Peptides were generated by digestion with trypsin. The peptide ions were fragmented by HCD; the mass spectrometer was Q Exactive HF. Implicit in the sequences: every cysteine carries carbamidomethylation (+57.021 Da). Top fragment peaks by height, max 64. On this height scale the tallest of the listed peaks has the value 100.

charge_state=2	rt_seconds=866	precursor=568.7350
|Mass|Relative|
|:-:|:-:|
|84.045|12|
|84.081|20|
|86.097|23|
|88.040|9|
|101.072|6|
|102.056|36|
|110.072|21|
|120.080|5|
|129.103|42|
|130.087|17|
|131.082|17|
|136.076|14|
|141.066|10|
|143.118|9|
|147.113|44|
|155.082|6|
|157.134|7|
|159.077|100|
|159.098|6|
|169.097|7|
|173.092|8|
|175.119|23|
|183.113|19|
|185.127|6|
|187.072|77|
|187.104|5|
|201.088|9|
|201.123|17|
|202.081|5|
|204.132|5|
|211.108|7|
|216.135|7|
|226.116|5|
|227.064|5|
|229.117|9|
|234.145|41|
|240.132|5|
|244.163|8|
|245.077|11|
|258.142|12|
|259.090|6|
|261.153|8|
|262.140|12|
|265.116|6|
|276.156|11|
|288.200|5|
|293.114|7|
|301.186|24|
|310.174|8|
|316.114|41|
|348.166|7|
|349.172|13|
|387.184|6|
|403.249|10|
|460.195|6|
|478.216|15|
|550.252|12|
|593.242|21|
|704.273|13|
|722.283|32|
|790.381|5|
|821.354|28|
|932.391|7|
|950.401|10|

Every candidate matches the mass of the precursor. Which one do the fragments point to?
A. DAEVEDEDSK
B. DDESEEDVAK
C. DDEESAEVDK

A, which is DAEVEDEDSK.

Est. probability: 99%
Assigned peaks: immonium E-18 = 84.045 | immonium K-17 = 84.081 | a1 = 88.040 | immonium E = 102.056 | y1-18 = 129.103 | y1-17 = 130.087 | y1 = 147.113 | a2 = 159.077 | internal AE-28 = 173.092 | b2 = 187.072 | internal AE = 201.088 | internal EV-28 = 201.123 | internal EV-18 = 211.108 | y2-18 = 216.135 | internal EV = 229.117 | y2 = 234.145 | internal ED = 245.077 | b3 = 316.114 | y3 = 349.172 | y4 = 478.216 | y5 = 593.242 | y6-18 = 704.273 | y6 = 722.283 | y7 = 821.354 | y8-18 = 932.391 | y8 = 950.401